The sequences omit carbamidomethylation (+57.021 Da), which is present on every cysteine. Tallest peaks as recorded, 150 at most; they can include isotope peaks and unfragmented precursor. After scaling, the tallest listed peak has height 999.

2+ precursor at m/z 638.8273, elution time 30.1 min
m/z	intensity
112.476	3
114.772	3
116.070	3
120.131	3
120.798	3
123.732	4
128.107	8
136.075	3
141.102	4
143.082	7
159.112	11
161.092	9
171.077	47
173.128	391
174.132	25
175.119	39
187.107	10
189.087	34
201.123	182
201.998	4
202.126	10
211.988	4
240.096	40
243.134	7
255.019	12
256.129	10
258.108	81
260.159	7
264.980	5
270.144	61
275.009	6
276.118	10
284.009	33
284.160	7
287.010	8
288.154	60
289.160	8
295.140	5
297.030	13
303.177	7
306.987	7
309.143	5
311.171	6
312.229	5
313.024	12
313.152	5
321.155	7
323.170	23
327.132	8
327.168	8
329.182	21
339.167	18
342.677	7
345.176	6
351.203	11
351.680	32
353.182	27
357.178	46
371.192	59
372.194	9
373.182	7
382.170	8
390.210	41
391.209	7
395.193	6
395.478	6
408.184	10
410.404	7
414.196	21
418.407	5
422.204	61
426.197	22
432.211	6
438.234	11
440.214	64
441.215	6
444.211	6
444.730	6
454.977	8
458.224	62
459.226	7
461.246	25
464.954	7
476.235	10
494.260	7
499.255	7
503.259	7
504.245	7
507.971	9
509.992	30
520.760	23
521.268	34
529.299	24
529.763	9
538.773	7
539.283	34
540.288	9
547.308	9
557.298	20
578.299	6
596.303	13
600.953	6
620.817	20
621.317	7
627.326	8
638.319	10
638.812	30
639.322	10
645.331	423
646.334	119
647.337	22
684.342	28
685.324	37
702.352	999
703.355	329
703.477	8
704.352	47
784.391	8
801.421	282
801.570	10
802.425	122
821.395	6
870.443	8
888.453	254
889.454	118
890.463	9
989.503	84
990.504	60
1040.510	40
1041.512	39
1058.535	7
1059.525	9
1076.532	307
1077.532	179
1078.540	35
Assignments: 175.119: y1 +R | 303.177: y2 +Q | 390.210: y3 +S | 461.246: y4 +A | 645.331: y6 +PS | 323.170: y6++ | 702.352: y7 +G | 351.680: y7++ | 801.421: y8 +V | 888.453: y9 +S | 444.730: y9++ | 989.503: y10 +T | 1076.532: y11 +S | 538.773: y11++ | 201.123: b2 +SI | 288.154: b3 +S | 476.235: b5 +TS | 373.182: y3-NH3 | 627.326: y6-H2O | 684.342: y7-H2O | 685.324: y7-NH3 | 342.677: y7-H2O++ | 784.391: y8-NH3 | 870.443: y9-H2O | 529.763: y11-H2O++ | 270.144: b3-H2O | 371.192: b4-H2O | 458.224: b5-H2O | 557.298: b6-H2O | 173.128: a2 | 260.159: a3 | 159.112: internal SV-CO | 161.092: internal ST-CO | 171.077: internal ST-H2O | 187.107: internal SV | 189.087: internal ST | 256.129: internal PSA | 258.108: internal STS-H2O | 276.118: internal STS | 313.152: internal GPSA | 345.176: internal TSVG | 174.132: a2 isotope | 202.126: b2 isotope | 289.160: b3 isotope | 372.194: b4-H2O isotope | 391.209: y3 isotope | 459.226: b5-H2O isotope | 646.334: y6 isotope | 647.337: y6 2nd isotope | 703.355: y7 isotope | 704.352: y7 2nd isotope | 802.425: y8 isotope | 889.454: y9 isotope | 890.463: y9 2nd isotope | 990.504: y10 isotope | 1077.532: y11 isotope | 1078.540: y11 2nd isotope
Top candidate: SISTSVGPSASQR 0.99
Mods: none
Molecular formula: C51H89N17O21
Theoretical neutral mass: 1275.6419 Da
Precursor mass error: -1.4 ppm
Cleavages seen: 10 of 12
Source protein: Ras-related protein Rab-2B (RAB2B, Q8WUD1)
Residues: 192-204
Organism: Homo sapiens
Residues whose order the peaks leave open: S1-I2, P8-S9

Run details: The specimen is from Homo sapiens. Fragmentation used: HCD.